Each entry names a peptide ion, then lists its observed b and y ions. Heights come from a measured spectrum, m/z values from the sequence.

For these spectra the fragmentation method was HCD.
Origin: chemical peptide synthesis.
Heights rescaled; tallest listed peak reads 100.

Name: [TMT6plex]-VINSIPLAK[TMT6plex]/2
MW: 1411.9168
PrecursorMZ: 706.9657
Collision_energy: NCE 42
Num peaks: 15
329.2386 100 b1
376.2757 43 y1
442.3227 29 b2
447.3128 36 y2
556.3656 36 b3
560.3969 8 y3
643.3976 54 b4
657.4497 94 y4
756.4817 17 b5
770.5338 5 y5
857.5658 4 y6
966.6185 2 b7
971.6087 4 y7
1037.6556 1 b8
1084.6927 3 y8

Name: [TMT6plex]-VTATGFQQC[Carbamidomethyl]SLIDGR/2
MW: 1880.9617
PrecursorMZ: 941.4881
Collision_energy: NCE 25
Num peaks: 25
175.1190 4 y1
232.1404 100 y2
329.2386 34 b1
347.1674 10 y3
430.2863 15 b2
460.2514 5 y4
501.3234 17 b3
573.3355 3 y5
602.3711 16 b4
659.3926 5 b5
660.3675 4 y6
820.3982 4 y7
934.5195 12 b7
948.4567 4 y8
1062.5781 6 b8
1076.5153 5 y9
1222.6088 4 b9
1223.5837 4 y10
1280.6052 12 y11
1309.6407 4 b10
1381.6528 12 y12
1422.7249 4 b11
1535.8090 7 b12
1553.7377 20 y14
1650.8358 34 b13

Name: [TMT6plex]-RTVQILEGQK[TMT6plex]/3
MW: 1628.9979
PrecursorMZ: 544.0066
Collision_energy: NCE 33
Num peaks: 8
357.7266 60 b4++
376.2757 60 y1
414.2687 60 b5++
470.8107 100 b6++
535.3320 100 b7++
561.3558 100 y3
563.8427 20 b8++
690.3984 60 y4

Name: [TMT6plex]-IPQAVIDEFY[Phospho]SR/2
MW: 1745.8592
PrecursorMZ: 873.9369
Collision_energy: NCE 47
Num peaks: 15
175.1190 79 y1
262.1510 26 y2
343.2543 100 b1
440.3070 7 b2
505.1806 13 y3
568.3656 19 b3
639.4027 36 b4
652.2491 30 y4
738.4711 12 b5
781.2916 20 y5
896.3186 12 y6
966.5822 3 b7
1009.4026 9 y7
1179.5082 4 y9
1404.6195 5 y11

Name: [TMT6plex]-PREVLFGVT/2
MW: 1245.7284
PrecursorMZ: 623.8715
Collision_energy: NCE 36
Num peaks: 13
120.0655 15 y1
219.1339 6 y2
356.2212 15 b4++
412.7632 24 b5++
486.2974 29 b6++
514.8082 100 b7++
564.3423 21 b8++
612.3667 7 b3
711.4351 9 b4
824.5192 26 b5
971.5876 15 b6
1028.6090 93 b7
1127.6775 6 b8

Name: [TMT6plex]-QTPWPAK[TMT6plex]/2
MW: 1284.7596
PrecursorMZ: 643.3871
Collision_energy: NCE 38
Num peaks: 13
358.2288 55 b1
365.7261 2 y4++
376.2757 37 y1
414.2525 1 y5++
447.3128 6 y2
459.2765 45 b2
544.3656 100 y3
556.3292 3 b3
730.4449 12 y4
742.4086 15 b4
827.4977 38 y5
910.4984 4 b6
928.5453 11 y6

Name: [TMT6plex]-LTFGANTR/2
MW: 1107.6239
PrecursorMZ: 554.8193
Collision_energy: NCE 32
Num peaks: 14
175.1190 65 y1
276.1666 11 y2
343.2543 67 b1
390.2096 3 y3
444.3019 31 b2
461.2467 3 y4
518.2681 21 y5
591.3704 22 b3
648.3918 45 b4
665.3365 33 y6
719.4290 64 b5
766.3842 100 y7
833.4719 56 b6
934.5195 29 b7

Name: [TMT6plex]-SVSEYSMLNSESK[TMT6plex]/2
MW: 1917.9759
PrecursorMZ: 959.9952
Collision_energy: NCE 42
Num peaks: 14
317.2022 100 b1
376.2757 61 y1
416.2707 42 b2
463.3078 50 y2
503.3027 37 b3
592.3503 15 y3
632.3453 70 b4
679.3824 21 y4
793.4253 20 y5
795.4086 34 b5
882.4406 42 b6
906.5094 12 y6
1013.4811 10 b7
1126.5652 6 b8